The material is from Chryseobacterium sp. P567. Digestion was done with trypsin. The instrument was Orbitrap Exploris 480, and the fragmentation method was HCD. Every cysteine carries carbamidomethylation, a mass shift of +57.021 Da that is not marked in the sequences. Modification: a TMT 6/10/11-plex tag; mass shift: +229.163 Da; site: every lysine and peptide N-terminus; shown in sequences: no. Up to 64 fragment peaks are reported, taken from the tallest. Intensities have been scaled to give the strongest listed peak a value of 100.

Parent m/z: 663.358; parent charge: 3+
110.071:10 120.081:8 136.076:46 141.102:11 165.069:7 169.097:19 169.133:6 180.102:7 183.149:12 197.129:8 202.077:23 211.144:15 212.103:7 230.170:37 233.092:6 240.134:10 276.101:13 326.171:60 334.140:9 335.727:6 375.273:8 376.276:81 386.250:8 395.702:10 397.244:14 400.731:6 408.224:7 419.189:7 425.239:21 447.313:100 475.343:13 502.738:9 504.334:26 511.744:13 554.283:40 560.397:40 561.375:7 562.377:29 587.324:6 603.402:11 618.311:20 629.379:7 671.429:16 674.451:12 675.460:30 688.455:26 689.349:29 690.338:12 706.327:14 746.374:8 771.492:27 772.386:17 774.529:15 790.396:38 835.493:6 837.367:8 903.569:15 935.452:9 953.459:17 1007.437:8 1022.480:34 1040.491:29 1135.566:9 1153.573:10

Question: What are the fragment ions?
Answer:
mz,ion
447.31,y_2+
376.28,y_1+
136.08,immonium Y
560.40,y_3+
790.40,b_5+
230.17,cleaved tag
1022.48,b_7-H2O+
1040.49,b_7+
689.35,b_4+
771.49,y_5-CH4SO+
688.46,y_4+
618.31,b_3+
953.46,b_6+
772.39,b_5-H2O+
671.43,y_4-NH3+
276.10,int(M(+15.99)Q)
1153.57,b_8+
1135.57,b_8-H2O+
935.45,b_6-H2O+
835.49,y_5+

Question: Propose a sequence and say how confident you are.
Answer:
- MQEATYSLM(+15.99)QLAK 0.99

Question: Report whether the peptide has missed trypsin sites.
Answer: The peptide contains none.

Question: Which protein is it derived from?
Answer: Acetyl-coenzyme A carboxylase carboxyl transferase subunit beta (accD, A0AAD1DWL6, Chryseobacterium indologenes), residues 170 to 182 (shared; other genes: 1).